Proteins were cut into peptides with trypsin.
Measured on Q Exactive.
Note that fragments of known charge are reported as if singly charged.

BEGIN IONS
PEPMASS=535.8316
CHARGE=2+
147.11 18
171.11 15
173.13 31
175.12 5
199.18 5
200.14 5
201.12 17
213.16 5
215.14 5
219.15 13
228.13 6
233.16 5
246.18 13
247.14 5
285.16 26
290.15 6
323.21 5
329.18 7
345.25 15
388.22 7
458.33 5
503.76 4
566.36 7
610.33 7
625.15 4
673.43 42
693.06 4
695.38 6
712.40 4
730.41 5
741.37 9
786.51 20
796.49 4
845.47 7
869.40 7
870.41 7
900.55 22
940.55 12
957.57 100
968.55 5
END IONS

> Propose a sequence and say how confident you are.
  IGNLNTLVVK, probability 99%

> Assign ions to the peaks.
147.11 = y_1; 246.18 = y_2; 345.25 = y_3; 458.33 = y_4; 673.43 = y_6; 786.51 = y_7; 900.55 = y_8; 957.57 = y_9; 171.11 = b_2; 285.16 = b_3; 940.55 = y_9-NH3; 200.14 = int. NL-CO; 213.16 = int. LV; 215.14 = int. TL; 228.13 = int. NL; 329.18 = int. LNT

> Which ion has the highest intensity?
Peak at m/z 957.57, assigned y_9: the last 9 residues (GNLNTLVVK), charge 1+.

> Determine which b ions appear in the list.
b2 and b3.